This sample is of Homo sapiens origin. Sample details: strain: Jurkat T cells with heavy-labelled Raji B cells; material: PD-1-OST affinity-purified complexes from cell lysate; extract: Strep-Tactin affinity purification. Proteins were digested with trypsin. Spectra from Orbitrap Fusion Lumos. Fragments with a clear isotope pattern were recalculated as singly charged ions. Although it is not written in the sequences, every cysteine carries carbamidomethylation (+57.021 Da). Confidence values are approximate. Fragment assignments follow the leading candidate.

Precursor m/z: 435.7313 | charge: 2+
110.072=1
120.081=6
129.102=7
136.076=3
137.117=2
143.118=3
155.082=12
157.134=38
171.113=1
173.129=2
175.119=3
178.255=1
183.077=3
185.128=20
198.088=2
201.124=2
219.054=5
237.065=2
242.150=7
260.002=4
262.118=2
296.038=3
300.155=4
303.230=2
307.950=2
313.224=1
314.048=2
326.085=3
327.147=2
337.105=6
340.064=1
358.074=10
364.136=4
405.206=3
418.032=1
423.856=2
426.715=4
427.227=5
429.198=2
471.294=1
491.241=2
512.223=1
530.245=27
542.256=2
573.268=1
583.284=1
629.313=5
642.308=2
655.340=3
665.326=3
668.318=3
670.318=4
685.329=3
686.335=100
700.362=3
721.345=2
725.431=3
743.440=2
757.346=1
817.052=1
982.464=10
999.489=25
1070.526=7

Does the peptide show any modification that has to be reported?
Yes, specifically a heavy SILAC label on R8.

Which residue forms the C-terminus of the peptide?
The residue is arginine (R).

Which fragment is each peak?
y2+ at 300.155, y3+ at 429.198, y4+ at 530.245, y5+ at 629.313, b2+ at 185.128, b3+ at 242.150, b7+ at 686.335, a2+ at 157.134, LG-CO internal at 143.118, LG internal at 171.113, VT-CO internal at 173.129, VT internal at 201.124

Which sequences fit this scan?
{"ALGVTEDR[Label:13C(6)15N(4)]": "high"}

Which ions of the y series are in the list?
y2, y3, y4 and y5.

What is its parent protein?
Mitochondrial proton/calcium exchanger protein (LETM1, O95202), residues 386 to 393.

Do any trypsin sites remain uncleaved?
No missed cleavages.